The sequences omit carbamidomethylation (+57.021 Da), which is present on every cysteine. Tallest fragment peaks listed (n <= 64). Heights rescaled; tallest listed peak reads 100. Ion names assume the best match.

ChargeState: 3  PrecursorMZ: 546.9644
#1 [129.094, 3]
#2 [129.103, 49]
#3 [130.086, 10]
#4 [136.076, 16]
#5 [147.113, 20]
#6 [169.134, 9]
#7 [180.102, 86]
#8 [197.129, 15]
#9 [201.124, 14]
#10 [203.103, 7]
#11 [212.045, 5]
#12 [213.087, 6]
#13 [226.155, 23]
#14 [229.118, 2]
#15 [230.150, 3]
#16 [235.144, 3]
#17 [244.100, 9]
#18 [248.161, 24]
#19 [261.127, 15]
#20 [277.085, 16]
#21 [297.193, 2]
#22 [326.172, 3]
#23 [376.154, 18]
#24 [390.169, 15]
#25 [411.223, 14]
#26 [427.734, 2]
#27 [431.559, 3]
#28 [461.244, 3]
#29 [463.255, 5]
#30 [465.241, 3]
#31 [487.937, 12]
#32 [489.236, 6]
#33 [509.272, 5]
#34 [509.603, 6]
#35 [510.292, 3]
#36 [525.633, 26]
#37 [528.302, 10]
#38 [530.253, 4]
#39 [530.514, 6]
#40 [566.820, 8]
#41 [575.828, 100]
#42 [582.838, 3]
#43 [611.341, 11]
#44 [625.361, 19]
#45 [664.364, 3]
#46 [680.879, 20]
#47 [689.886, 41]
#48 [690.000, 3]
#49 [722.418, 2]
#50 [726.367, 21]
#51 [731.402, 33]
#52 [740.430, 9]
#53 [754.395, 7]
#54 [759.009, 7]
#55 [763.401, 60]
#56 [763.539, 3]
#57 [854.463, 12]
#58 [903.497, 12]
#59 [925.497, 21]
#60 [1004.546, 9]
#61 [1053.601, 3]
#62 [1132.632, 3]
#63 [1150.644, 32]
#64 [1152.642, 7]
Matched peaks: 147.113 y_1 +K | 248.161 y_2 +T | 411.223 y_3 +Y | 510.292 y_4 +V | 611.341 y_5 +T | 726.367 y_6 +D | 854.463 y_7 +K | 427.734 y_7^2 | 925.497 y_8 +A | 463.255 y_8^2 | 1053.601 y_9 +K | 1150.644 y_10 +P | 575.828 y_10^2 | 625.361 y_11^2 +V | 689.886 y_12^2 +E | 763.401 y_13^2 +M[+15.9949] | 509.272 y_13^3 | 261.127 b_2 +IM[+15.9949] | 390.169 b_3 +E | 489.236 b_4 +V | 129.103 y_1-H2O | 130.086 y_1-NH3 | 230.150 y_2-H2O | 1132.632 y_10-H2O | 566.820 y_10-H2O^2 | 680.879 y_12-H2O^2 | 731.402 y_13-CH4SO^2 | 754.395 y_13-H2O^2 | 197.129 b_2-CH4SO | 326.172 b_3-CH4SO | 461.244 a_4 | 525.633 prec-CH4SO^3 | 201.124 int. TV | 226.155 int. PK | 229.118 int. EV | 277.085 int. M[+15.9949]E | 297.193 int. PKA | 376.154 int. M[+15.9949]EV | 136.076 immonium Y | 509.603 y_13^3 M+1
Proposed peptide: IM[+15.9949]EVPKAKDTVYTK
Reliability: 99%
Runners-up: none found
Precursor mass error: +0.9 ppm
Matched intensity: 76%
Bonds covered: 13 of 13
Protein match: Beta-casein (CSN2, P05814)
Residues: 98-111
Neutral mass: 1637.871 Da
Stretches of unproven order: none

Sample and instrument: Organism(s): Homo sapiens. Experimental condition: material: breast milk. Fragmented by HCD.